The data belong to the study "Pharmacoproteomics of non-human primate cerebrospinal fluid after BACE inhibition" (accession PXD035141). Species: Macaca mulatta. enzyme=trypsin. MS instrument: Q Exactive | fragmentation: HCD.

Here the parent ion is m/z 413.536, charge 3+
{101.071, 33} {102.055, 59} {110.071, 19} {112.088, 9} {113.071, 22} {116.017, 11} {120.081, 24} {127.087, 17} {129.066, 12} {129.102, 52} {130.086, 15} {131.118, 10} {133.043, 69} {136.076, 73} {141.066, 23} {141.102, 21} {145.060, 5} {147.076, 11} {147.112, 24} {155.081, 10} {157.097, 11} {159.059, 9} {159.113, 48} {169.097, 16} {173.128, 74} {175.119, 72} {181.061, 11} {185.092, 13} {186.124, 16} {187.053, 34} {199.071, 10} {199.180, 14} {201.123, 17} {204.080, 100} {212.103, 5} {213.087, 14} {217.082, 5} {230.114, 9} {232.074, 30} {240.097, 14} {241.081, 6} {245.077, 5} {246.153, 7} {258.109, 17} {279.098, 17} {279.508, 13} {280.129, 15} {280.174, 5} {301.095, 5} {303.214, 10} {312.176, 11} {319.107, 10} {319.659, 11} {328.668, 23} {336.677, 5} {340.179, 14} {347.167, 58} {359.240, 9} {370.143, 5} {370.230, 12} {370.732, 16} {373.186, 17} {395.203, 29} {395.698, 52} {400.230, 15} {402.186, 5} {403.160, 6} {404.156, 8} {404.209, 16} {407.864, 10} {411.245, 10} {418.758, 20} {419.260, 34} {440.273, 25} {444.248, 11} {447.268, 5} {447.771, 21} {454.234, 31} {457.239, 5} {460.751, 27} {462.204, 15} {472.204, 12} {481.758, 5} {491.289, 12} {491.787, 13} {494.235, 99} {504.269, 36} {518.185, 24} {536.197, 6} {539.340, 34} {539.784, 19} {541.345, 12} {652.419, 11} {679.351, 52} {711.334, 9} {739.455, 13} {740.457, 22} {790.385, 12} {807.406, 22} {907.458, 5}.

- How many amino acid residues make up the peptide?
  Peptide length = 10 residues.

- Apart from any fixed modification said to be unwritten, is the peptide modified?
  Yes, specifically carbamidomethylation on C1 and carbamidomethylation on K6.

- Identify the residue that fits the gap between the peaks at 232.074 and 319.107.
  The distance between the peaks is 87.033, which fits the residue mass of serine (S), 87.032.

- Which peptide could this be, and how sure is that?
  C(+57.02)ASLQK(+57.02)FGDR (90%)

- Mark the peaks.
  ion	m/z
a2	204.08
y4	494.24
y1	175.12
a1	133.04
y3	347.17
y5	679.35
y6-NH3^2+	395.70
y8^2+	504.27
immonium Q	101.07
b2	232.07
y6-H2O^2+	395.20
y7^2+	460.75
immonium F	120.08
y6	807.41
y9^2+	539.78
b6^2+	373.19
y6^2+	404.21
y5^2+	340.18
y6-NH3	790.39
b3	319.11
precursor-NH3^3+	407.86
immonium R-NH3	112.09
b3-H2O	301.10

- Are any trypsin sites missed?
  The peptide contains none.

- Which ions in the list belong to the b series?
  b2, b3 and b6.

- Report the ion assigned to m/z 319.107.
  The signal at m/z 319.107 corresponds to b3, namely the first 3 residues (CAS), charge 1+.